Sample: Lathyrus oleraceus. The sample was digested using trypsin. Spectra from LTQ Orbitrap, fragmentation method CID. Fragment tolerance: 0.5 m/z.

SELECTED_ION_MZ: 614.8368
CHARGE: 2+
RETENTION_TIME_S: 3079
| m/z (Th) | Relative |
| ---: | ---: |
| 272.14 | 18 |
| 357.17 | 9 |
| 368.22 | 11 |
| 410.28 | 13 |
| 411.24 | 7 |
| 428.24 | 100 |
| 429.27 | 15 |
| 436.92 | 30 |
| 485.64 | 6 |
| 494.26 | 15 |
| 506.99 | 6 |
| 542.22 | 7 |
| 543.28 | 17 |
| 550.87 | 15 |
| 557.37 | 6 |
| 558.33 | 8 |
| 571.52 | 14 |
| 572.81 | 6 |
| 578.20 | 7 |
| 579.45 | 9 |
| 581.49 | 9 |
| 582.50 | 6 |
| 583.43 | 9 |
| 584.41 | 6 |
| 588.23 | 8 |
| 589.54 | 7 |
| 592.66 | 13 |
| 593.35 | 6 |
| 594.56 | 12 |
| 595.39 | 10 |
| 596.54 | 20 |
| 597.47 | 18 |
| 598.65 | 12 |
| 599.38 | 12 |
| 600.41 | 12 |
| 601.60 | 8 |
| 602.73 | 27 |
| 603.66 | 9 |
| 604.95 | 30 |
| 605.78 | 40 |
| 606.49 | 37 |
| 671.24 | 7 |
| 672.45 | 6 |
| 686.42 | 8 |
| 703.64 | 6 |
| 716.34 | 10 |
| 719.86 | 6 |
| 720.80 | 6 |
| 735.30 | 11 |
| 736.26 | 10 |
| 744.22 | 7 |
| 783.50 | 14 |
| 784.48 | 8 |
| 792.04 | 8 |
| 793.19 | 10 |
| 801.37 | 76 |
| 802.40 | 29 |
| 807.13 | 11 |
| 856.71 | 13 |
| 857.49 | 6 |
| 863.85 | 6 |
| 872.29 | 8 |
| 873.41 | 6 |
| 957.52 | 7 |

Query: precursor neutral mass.
First m/z − 1.00728, then × 2: 1227.659 Da.

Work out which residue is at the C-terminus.
That is arginine (R).

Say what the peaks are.
428.24 (y(3) +PRR), 543.28 (y(4) +D), 872.29 (y(7) +TVE), 436.92 (y(7)++), 494.26 (y(8)++ +D), 558.33 (y(9)++ +K), 357.17 (b(3) +IKD), 557.37 (b(5) +TV), 686.42 (b(6) +E), 801.37 (b(7) +D), 410.28 (y(3)-H2O), 783.50 (b(7)-H2O), 605.78 (parent-H2O++), 429.27 (y(3) isotope), 802.40 (b(7) isotope)

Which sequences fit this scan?
IKDTVEDPRR
Conf.: 0.98